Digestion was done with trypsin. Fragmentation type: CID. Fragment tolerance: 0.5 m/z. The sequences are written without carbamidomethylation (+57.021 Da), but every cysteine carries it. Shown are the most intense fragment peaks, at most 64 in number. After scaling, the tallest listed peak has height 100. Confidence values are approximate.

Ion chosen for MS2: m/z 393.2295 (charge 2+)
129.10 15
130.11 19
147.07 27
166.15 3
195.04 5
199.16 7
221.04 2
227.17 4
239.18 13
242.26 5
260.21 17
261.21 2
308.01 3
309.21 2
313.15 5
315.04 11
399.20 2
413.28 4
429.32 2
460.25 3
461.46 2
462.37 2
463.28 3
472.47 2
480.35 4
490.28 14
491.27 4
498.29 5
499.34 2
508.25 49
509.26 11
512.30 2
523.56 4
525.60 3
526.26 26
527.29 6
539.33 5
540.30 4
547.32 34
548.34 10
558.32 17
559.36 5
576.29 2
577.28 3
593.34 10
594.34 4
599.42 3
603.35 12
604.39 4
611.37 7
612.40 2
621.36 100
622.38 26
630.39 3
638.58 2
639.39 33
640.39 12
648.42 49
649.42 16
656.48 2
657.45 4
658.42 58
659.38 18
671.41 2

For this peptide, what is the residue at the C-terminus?
Lysine, symbol K.

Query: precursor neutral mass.
Neutral mass: 784.444 Da; formula: (m/z − 1.00728) × 2.

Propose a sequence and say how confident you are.
HTSSIIK, 0.99

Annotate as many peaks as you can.
129.10 -> y1-18 | 130.11 -> y1-17 | 147.07 -> y1 | 221.04 -> b2-18 | 239.18 -> b2 | 242.26 -> y2-18 | 260.21 -> y2 | 413.28 -> b4 | 460.25 -> y4 | 498.29 -> a5 | 508.25 -> b5-18 | 509.26 -> b5-18 13C | 526.26 -> b5 | 527.29 -> b5 13C | 547.32 -> y5 | 548.34 -> y5 13C | 611.37 -> a6 | 621.36 -> b6-18 | 622.38 -> b6-18 13C | 630.39 -> y6-18 | 639.39 -> b6 | 640.39 -> b6 13C | 648.42 -> y6 | 649.42 -> y6 13C

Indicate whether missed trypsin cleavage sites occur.
No site was missed.

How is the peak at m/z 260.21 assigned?
Identity of m/z 260.21: y2 - the last 2 residues (IK), charge 1+.